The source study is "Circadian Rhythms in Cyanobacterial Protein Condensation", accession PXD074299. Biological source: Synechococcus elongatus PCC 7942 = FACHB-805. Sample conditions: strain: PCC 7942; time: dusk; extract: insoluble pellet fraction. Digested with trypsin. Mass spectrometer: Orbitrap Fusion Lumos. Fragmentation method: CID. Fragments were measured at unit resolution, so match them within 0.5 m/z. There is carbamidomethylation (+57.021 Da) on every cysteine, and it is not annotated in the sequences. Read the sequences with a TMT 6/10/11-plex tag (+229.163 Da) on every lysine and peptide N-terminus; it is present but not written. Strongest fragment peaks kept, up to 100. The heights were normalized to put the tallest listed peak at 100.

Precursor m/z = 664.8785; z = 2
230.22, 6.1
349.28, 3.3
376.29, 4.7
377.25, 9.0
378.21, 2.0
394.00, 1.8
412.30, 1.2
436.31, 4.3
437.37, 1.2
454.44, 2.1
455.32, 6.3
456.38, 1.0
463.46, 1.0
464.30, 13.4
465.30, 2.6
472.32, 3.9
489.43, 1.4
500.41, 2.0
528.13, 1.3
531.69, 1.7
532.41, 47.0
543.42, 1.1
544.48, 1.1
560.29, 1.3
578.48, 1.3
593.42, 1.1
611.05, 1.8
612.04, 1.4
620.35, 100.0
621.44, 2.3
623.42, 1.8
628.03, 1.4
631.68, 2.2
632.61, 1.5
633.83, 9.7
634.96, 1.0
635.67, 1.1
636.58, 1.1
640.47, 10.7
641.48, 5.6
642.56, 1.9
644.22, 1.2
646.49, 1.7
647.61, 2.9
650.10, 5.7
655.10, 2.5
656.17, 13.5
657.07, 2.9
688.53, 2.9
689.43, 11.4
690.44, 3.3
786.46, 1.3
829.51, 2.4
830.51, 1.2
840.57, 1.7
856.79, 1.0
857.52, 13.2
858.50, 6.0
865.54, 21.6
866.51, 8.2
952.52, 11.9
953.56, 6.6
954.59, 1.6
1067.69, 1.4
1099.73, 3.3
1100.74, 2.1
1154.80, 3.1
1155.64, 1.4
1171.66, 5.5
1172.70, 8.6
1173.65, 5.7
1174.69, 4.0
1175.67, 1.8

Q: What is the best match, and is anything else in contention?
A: FSPQPAPLSR (almost certain, 99%)

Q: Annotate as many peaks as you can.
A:
349.28 → a1
377.25 → b1
378.21 → b1 M+1
436.31 → a2
454.44 → y4-H2O
455.32 → y4-NH3
456.38 → y4-NH3 M+1
464.30 → b2
465.30 → b2 M+1
472.32 → y4
640.47 → y6
641.48 → y6 M+1
656.17 → p-H2O++
689.43 → b4
690.44 → b4 M+1
829.51 → a6
857.52 → b6
858.50 → b6 M+1
865.54 → y8
866.51 → y8 M+1
952.52 → y9
953.56 → y9 M+1
1154.80 → b9
1155.64 → b9 M+1

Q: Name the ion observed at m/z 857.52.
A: m/z 857.52 = b6; the first 6 residues (FSPQPA), charge 1+.

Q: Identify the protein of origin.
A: Ferredoxin--nitrite reductase (nirA, P39661), residues 382 to 391.